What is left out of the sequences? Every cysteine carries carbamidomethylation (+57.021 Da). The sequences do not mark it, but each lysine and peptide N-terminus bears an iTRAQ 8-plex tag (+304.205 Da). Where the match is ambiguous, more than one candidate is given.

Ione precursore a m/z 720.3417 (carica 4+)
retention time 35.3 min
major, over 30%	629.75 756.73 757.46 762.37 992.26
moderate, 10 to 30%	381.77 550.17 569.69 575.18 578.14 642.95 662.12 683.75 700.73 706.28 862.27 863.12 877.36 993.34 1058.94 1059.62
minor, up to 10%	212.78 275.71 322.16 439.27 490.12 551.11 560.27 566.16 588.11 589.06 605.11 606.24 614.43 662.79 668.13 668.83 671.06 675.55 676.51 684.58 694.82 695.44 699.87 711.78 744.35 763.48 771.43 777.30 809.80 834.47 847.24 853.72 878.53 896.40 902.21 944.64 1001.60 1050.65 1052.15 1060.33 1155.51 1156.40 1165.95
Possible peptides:
  MLGLDVHDVGGNPNYDDPDPMFR 99%
Modified residues: only the fixed ones; Chemical formula: C118[13C]7H188N33[15N]O40S2; Calculated mass: 2877.3369 Da; Explained intensity: 45%; Bond coverage: 11 of 22; Protein match: Uncharacterized peptidase YFR006W (YFR006W, P43590); Taxon: Saccharomyces cerevisiae; Precursor neutral mass: 2877.338 Da; Specificity: one end was not made by the enzyme; Order not shown by the fragments: M1-D5, V6-D8, P13-N14, P18-D19, P20-M21, F22-R23
Fragment matches: {"y2": 322.16, "y6^2": 381.77, "y7^2": 439.27, "y4": 550.17, "y4 iso1": 551.11, "y9^2 or a3": 578.14, "b9^2": 642.95, "y11^2": 683.75, "b11^2": 699.87, "y6-H2O": 744.35, "b12^2": 756.73, "y6": 762.37, "y6 iso1": 763.48, "b5": 834.47, "y15^2": 847.24, "b14^2": 862.27, "y7": 877.36, "y7 iso1": 878.53, "y8": 992.26, "y8 iso1": 993.34, "b16^2": 1001.60, "b17^2": 1058.94, "y9": 1155.51, "y9 iso1": 1156.40}

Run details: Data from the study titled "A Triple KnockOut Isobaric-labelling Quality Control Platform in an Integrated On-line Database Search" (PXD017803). Material from Saccharomyces cerevisiae was analysed. Digestion of the proteins employed trypsin. Fragmentation = CID. MS2 resolution: low (0.5 m/z tolerance).